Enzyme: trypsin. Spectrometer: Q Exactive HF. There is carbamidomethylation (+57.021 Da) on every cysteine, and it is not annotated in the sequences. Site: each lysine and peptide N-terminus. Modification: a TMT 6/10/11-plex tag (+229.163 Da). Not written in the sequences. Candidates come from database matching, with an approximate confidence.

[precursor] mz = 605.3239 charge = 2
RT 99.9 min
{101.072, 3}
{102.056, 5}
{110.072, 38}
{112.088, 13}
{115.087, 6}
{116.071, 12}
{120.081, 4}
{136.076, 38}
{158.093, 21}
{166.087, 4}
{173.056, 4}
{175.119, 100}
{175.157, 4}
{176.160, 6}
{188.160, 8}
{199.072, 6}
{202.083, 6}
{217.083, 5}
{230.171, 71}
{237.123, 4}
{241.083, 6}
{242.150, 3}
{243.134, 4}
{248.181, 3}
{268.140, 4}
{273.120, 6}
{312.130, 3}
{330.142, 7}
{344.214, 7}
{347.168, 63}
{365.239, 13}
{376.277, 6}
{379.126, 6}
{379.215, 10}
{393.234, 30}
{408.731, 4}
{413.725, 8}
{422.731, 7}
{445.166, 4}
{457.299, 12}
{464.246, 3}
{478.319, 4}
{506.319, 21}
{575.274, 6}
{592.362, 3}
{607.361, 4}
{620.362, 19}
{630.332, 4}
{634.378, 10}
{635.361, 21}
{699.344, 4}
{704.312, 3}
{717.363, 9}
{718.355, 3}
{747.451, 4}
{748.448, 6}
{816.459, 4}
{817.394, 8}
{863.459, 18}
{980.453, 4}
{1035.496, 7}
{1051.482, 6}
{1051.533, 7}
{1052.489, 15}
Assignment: YIELDGDR
Conf.: almost certain
Lower-ranked matches: none
Mods: only the fixed ones
Theoretical neutral mass: 1208.6240 Da
Mass error: +7.6 ppm
Explained intensity: 60%
Bond coverage: 6 of 7
Stretches of unproven order: G6-D7
Marked peaks: immonium E at 102.056 | immonium R-NH3 at 112.088 | immonium Y at 136.076 | y1-NH3 at 158.093 | int DG at 173.056 | y1 at 175.119 | whole tag at 230.171 | int IE at 243.134 | y2-NH3 at 273.120 | y3-NH3 at 330.142 | y3 at 347.168 | a1 at 365.239 | b1 at 393.234 | y4-NH3 at 445.166 | a2 at 478.319 | b2 at 506.319 | y5 at 575.274 | a3 at 607.361 | b3 at 635.361 | y6 at 704.312 | b4 at 748.448 | y7 at 817.394